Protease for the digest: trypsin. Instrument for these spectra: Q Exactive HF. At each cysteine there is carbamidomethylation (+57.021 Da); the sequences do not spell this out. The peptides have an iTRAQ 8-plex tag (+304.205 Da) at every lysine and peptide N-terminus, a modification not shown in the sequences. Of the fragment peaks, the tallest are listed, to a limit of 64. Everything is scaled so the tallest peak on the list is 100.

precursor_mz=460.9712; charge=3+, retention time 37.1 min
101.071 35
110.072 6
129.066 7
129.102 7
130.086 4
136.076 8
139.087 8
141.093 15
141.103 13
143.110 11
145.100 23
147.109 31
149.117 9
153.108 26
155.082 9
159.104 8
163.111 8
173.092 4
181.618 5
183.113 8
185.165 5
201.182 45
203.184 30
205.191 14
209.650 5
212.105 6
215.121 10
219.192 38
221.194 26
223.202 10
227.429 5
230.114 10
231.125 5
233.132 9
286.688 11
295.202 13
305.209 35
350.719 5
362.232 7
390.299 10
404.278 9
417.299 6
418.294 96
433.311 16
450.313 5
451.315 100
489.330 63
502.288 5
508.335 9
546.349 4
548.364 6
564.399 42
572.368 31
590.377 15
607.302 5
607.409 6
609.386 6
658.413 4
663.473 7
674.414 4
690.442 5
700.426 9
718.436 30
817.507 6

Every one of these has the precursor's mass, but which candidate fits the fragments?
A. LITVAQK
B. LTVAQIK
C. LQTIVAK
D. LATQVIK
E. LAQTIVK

Option D.

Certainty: 99%
Peak assignments: 101.07 imm Q, 305.21 intact tag, 390.30 a1, 418.29 b1, 451.32 y1, 489.33 b2, 564.40 y2, 572.37 b3-H2O, 590.38 b3, 663.47 y3, 690.44 a4, 700.43 b4-H2O, 718.44 b4, 817.51 b5